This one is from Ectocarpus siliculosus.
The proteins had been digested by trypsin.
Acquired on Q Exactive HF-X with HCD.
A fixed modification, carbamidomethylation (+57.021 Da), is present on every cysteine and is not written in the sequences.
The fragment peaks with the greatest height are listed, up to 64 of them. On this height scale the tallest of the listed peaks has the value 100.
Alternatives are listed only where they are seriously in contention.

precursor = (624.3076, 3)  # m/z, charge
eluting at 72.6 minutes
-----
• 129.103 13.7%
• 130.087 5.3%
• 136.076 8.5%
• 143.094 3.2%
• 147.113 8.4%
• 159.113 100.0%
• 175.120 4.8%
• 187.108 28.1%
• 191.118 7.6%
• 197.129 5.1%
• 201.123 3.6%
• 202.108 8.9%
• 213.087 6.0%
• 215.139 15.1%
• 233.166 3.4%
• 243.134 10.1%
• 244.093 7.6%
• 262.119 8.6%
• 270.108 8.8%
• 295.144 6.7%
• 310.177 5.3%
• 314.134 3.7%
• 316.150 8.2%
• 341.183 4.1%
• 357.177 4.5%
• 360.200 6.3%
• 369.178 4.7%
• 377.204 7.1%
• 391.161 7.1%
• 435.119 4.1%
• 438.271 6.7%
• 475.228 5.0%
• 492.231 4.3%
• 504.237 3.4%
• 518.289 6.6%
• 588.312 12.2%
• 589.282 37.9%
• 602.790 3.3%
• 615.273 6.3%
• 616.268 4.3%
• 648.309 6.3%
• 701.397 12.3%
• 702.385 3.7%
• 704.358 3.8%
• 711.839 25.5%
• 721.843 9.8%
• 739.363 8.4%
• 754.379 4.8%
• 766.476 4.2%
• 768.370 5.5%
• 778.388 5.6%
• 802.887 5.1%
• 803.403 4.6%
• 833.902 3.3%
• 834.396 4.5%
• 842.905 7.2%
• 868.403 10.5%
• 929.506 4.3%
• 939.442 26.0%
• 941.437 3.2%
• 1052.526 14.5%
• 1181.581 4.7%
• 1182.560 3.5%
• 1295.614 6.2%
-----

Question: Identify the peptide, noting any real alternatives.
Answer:
#1 SVELFNELAEDADKYK: confident, 99%

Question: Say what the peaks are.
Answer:
129.103,y1-H2O+
130.087,y1-NH3+
136.076,immonium Y
147.113,y1+
159.113,a2+
187.108,b2+
215.139,internal EL-CO
243.134,internal EL
244.093,internal NE
262.119,internal FN
310.177,y2+
316.150,b3+
357.177,internal NEL
391.161,internal FNE
438.271,y3+
648.309,y11++
721.843,y12++
739.363,y6+
778.388,y13++
833.902,y14-H2O++
834.396,y14-NH3++
842.905,y14++
868.403,y7+
939.442,y8+
1052.526,y9+
1181.581,y10+
1295.614,y11+
Likely also present: AFDEKLFTFHADICTLPDTEK (4+), giving y3+ 377.204, y4+ 492.231, y5+ 589.282, b6+ 704.358